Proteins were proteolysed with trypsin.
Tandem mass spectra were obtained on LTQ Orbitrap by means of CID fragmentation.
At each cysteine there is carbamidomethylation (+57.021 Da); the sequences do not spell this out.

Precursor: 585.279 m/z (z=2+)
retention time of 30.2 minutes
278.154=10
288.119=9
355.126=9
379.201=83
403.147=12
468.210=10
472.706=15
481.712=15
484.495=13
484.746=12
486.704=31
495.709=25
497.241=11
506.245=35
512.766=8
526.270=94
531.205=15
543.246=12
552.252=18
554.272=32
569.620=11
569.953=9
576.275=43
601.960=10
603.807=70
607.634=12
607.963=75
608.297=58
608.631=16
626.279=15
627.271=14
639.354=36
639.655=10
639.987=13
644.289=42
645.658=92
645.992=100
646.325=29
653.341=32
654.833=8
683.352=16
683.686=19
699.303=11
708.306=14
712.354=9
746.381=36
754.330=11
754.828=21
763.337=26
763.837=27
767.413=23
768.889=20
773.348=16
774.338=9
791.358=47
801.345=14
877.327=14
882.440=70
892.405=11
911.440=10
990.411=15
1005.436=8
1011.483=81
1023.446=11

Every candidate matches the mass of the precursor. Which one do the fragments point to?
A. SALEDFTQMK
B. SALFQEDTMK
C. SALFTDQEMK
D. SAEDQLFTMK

Answer D: SAEDQLFTMK.

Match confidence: 0.99
Ion assignments:
- 278.154: y2
- 288.119: b3
- 379.201: y3
- 403.147: b4
- 497.241: y8-H2O++
- 506.245: y8++
- 526.270: y4
- 531.205: b5
- 576.275: p-H2O++
- 626.279: b6-H2O
- 639.354: y5
- 644.289: b6
- 767.413: y6
- 773.348: b7-H2O
- 774.338: b7-NH3
- 791.358: b7
- 882.440: y7
- 892.405: b8
- 1005.436: b9-H2O
- 1011.483: y8
- 1023.446: b9